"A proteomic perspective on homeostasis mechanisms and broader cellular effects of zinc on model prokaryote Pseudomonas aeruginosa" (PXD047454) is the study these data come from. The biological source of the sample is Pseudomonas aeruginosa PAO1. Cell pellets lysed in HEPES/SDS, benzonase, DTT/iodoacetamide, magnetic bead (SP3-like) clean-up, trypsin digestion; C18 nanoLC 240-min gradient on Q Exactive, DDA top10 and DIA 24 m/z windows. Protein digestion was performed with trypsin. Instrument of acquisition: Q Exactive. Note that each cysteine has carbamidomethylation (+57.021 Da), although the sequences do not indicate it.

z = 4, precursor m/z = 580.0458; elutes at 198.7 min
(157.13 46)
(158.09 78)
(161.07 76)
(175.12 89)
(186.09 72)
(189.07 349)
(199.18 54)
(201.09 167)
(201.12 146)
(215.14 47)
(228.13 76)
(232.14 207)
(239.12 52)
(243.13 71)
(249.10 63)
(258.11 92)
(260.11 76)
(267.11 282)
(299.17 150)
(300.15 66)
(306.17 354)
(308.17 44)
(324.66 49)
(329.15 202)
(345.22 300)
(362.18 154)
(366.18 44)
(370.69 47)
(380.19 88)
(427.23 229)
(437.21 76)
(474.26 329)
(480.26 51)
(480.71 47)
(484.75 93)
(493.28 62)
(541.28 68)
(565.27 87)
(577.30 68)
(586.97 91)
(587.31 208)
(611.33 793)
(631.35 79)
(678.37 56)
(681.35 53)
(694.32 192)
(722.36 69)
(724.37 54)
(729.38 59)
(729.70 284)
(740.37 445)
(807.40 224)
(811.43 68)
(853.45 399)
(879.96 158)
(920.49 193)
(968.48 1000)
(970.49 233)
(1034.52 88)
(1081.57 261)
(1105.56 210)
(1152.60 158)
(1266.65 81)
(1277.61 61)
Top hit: MGAEAVHELLNAIDLEHEIGR, confident
Modified residues: none
Formula: C99H161N29O33S
Theoretical neutral mass: 2316.1532 Da
Mass error: +0.4 ppm
Precursor neutral mass: 2316.154 Da
Stretches of unproven order: E4-V6, E8-L10
Assignments: 158.09 is y1-NH3, 161.07 is a2, 175.12 is y1, 186.09 is internal-NA, 189.07 is b2, 201.09 is internal-AE, 215.14 is internal-EL-CO, 228.13 is internal-LN, 232.14 is y2, 243.13 is internal-EL, 249.10 is internal-HE-H2O, 258.11 is internal-GAE, 260.11 is b3, 267.11 is internal-HE, 299.17 is internal-LNA, 300.15 is internal-EAV, 306.17 is y5²⁺, 308.17 is internal-AVH, 329.15 is internal-GAEA, 345.22 is y3, 362.18 is internal-HEL-H2O, 366.18 is internal-VHE, 370.69 is y6²⁺, 380.19 is internal-HEL, 427.23 is y7²⁺, 437.21 is internal-EAVH, 474.26 is y4, 484.75 is y8²⁺, 493.28 is internal-HELL, 541.28 is y9²⁺, 586.97 is y15³⁺, 611.33 is y5, 722.36 is y6-H2O, 729.38 is y20³⁺, 740.37 is y6, 811.43 is y14²⁺, 853.45 is y7, 879.96 is y15²⁺, 920.49 is y16-H2O²⁺, 968.48 is y8, 1034.52 is b19-H2O²⁺, 1081.57 is y9, 1152.60 is y10, 1266.65 is y11